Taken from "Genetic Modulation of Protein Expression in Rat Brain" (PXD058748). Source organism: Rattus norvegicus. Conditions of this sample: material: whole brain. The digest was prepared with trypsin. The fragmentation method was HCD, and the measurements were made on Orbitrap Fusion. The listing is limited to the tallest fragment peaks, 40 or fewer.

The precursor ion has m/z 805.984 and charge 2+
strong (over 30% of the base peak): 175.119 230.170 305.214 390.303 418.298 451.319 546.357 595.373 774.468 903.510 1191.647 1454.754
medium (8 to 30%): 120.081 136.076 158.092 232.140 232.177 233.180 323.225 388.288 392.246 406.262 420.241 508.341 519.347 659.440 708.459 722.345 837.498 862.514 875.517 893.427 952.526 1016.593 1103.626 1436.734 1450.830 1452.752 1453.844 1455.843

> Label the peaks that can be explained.
y1: 451.319
y2: 508.341
y3: 595.373
y4: 708.459
y5: 837.498
y6: 952.526
b1: 418.298
b2: 546.357
b3: 659.440
b4: 774.468
b5: 903.510
b6: 1016.593
b7: 1103.626
a1: 390.303
a5: 875.517
whole tag: 305.214

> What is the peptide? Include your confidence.
(+304.21)-LQIDELSGK(+304.21)
P(correct): 99%

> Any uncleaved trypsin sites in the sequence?
It has none.